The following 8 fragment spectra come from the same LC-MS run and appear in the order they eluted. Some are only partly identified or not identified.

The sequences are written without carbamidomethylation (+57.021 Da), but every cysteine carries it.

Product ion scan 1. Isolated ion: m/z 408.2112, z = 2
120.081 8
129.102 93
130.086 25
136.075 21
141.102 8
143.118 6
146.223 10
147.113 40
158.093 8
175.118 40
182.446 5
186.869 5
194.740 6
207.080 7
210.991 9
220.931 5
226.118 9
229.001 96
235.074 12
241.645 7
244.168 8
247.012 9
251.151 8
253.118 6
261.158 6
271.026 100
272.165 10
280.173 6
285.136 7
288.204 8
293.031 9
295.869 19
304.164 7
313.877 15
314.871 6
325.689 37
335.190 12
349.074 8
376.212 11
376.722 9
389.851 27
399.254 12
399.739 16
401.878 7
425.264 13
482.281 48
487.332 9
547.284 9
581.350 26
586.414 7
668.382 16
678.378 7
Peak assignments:
175.118	y1
288.204	y2
425.264	y3
482.281	y4
241.645	y4++
581.350	y5
668.382	y6
235.074	b2
158.093	y1-NH3
325.689	y6-H2O++
207.080	a2
376.212	p-CH4SO++
Potential peptides:
1. M(ox)SVGHLR - confident, 99%
Precursor error: -5.0 ppm
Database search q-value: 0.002
Organism: Homo sapiens
Measured neutral mass: 814.408 Da
Residues the ladder does not order: none

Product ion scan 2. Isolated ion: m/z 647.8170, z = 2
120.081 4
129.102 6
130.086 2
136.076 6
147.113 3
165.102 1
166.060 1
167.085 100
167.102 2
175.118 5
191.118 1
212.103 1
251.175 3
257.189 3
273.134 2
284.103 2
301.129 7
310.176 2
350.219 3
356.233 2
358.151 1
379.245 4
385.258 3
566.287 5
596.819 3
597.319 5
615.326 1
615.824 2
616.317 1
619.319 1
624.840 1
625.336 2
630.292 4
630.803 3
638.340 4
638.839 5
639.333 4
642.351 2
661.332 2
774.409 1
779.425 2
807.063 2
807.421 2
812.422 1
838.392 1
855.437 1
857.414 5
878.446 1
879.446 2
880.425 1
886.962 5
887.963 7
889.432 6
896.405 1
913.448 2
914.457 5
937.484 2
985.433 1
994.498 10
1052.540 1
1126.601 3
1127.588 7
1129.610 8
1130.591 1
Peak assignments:
147.113	y1
310.176	y2
661.332	y5
774.409	y6
937.484	y7
994.498	y8
566.287	y9++
301.129	b2
358.151	b3
838.392	b7
129.102	y1-H2O
130.086	y1-NH3
273.134	a2
120.081	imm F
136.076	imm Y
Potential peptides:
1. YHGYIFGFYK - confident, 99%
Precursor error: +0.9 ppm
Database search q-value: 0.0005
Organism: Homo sapiens
Measured neutral mass: 1293.619 Da
Residues the ladder does not order: F6-G7

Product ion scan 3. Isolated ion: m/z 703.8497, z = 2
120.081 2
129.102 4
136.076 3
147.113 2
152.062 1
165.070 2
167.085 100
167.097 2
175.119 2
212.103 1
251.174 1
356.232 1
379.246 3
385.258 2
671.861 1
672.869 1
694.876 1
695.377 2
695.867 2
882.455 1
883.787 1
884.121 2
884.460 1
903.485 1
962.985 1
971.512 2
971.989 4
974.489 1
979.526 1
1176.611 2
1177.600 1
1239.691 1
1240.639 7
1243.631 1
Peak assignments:
147.113	y1
1177.600	y9
129.102	y1-H2O
212.103	b3-H2O
671.861	p-CH4SO++
136.076	imm Y
Potential peptides:
1. TGAYM(ox)VYILMTK - unlikely, 35%
2. TGAYMVYILM(ox)TK - unlikely, 25%
Positional isomers that this scan does not fully resolve.
Measured neutral mass: 1405.685 Da

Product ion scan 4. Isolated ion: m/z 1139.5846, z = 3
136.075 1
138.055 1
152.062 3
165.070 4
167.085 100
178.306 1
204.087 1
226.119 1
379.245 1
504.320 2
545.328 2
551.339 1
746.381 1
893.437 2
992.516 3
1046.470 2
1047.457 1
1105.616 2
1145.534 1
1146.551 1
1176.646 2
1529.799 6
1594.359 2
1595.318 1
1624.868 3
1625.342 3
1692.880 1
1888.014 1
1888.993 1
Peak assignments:
746.381	y7
893.437	y8
992.516	y9
1105.616	y10
1176.646	y11
1529.799	y14
1692.880	y15
504.320	b4
136.075	imm Y
Potential peptides:
1. KLVYPPGFM(ox)GLAASLYYPQQAIVFAQVSGER - probable, 90%
Precursor error: -9.3 ppm
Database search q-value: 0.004
Organism: Homo sapiens
Measured neutral mass: 3415.732 Da
Residues the ladder does not order: K1-Y4, P5-Y16, P18-Q20, A25-R31

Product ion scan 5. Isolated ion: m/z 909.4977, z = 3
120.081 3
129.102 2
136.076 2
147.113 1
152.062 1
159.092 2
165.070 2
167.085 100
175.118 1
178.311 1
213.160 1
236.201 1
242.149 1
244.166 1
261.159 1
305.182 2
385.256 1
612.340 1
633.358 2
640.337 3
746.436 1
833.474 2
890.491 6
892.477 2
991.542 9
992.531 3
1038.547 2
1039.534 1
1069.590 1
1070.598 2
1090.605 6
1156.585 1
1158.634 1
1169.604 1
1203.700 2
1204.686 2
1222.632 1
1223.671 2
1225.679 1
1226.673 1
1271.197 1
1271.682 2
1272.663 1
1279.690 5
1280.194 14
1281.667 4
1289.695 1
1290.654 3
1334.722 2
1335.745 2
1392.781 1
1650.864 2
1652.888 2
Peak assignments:
147.113	y1
305.182	y3
633.358	y6
746.436	y7
833.474	y8
890.491	y9
991.542	y10
1090.605	y11
1203.700	y12
1334.722	y13
1038.547	b8
1279.690	b11
640.337	b11++
1392.781	b12
129.102	y1-H2O
1226.673	y23-NH3++
242.149	int LAG
120.081	imm F
136.076	imm Y
159.092	imm W
Potential peptides:
1. AWTKYQLFLAGLMLVTGSINTLSAK - confident, 99%
Precursor error: -6.0 ppm
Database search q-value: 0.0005
Organism: Homo sapiens
Measured neutral mass: 2725.471 Da
Residues the ladder does not order: A1-F8, L9-G11, N20-L22, S23-A24

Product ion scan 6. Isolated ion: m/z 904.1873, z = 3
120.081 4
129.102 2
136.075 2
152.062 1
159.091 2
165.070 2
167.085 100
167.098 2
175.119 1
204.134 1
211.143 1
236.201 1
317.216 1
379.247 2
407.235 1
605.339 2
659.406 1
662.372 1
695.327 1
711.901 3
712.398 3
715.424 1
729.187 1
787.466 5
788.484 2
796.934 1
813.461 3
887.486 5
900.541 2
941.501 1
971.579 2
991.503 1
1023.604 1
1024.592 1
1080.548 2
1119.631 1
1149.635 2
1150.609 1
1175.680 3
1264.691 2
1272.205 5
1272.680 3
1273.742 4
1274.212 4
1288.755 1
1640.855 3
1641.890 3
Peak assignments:
204.134	y2
317.216	y3
659.406	y7
787.466	y9
900.541	y10
971.579	y11
1175.680	y13
1288.755	y14
813.461	b7
407.235	b7++
1023.604	b9
605.339	b10++
662.372	b11++
711.901	b12++
129.102	y1-H2O
120.081	b2-NH3++
1273.742	b25-H2O++
1274.212	b25-NH3++
159.091	imm W
712.398	b12++ 13C
Potential peptides:
1. VRPTVLM(ox)PLWNVLGFALGAGTALLGK - probable, 90%
Precursor error: -0.1 ppm
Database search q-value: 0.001
Organism: Homo sapiens
Measured neutral mass: 2709.540 Da
Residues the ladder does not order: V1-M7, P8-L9, G14-F15, G18-A19, G20-L23, G25-K26

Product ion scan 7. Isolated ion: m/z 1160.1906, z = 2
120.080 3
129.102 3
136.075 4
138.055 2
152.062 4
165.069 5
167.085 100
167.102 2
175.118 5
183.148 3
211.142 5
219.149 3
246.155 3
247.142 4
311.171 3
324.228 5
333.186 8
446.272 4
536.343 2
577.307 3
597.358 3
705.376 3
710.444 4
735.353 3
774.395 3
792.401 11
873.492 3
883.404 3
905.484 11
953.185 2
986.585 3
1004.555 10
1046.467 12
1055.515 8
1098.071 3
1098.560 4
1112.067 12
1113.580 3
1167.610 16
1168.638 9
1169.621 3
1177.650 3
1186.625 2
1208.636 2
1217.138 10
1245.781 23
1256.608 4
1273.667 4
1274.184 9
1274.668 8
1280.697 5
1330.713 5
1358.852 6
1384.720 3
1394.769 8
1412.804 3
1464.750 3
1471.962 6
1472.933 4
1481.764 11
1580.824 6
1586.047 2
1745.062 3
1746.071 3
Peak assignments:
536.343	y4
1245.781	y11
1358.852	y12
1471.962	y13
1745.062	y15
247.142	b2
735.353	b6
129.102	y1-H2O
219.149	a2
120.080	imm F
136.075	imm Y
1746.071	y15 13C
Potential peptides:
1. FVVTQCILLPVSSLLLYIIK - probable, 90%
Precursor error: -0.9 ppm
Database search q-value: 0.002
Organism: Homo sapiens
Measured neutral mass: 2318.367 Da
Residues the ladder does not order: F1-V2, V3-Q5, P10-L16, Y17-K20

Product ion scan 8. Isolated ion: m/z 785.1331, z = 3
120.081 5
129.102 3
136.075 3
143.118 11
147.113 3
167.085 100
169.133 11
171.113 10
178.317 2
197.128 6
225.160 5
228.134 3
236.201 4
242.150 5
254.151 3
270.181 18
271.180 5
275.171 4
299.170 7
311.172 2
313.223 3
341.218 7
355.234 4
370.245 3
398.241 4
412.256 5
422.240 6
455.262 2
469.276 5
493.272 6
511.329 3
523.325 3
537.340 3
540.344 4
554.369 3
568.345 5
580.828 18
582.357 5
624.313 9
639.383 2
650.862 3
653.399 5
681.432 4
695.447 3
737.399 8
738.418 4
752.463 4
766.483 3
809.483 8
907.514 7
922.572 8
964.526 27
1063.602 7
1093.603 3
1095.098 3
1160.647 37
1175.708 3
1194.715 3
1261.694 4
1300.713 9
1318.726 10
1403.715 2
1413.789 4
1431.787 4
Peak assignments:
147.113	y1
275.171	y2
422.240	y3
493.272	y4
624.313	y5
737.399	y6
907.514	y8
964.526	y9
1063.602	y10
1160.647	y11
580.828	y11++
1261.694	y12
1318.726	y13
1431.787	y14
171.113	b2
270.181	b3
341.218	b4
398.241	b5
455.262	b6
568.345	b7
681.432	b8
809.483	b10
922.572	b11
129.102	y1-H2O
1300.713	y13-H2O
650.862	y13-H2O++
1413.789	y14-H2O
1175.708	b14-H2O
143.118	a2
313.223	a4
370.245	a5
169.133	int PV-CO
197.128	int PV
228.134	int VAG
242.150	int IGA
254.151	int PVG
299.170	int AGGI
311.172	int PVGG
355.234	int IIGA
537.340	int PVGGLL
120.081	imm F
Potential peptides:
1. GLVAGGIIGALLGTPVGGLLMAFQK - probable, 90%
Precursor error: +7.3 ppm
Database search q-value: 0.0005
Organism: Homo sapiens
Measured neutral mass: 2352.377 Da
Residues the ladder does not order: G1-L2, G9-A10, G18-L19

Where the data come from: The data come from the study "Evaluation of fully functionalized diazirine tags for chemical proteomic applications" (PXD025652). Sample organism: Homo sapiens. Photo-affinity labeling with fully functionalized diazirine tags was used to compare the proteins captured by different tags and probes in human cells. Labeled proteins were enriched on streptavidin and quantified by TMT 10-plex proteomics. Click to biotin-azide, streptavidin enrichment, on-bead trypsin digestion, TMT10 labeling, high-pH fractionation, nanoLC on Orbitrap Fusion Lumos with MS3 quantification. Digestion was done with trypsin. Spectra were acquired by HCD fragmentation; the instrument was Orbitrap Fusion Lumos.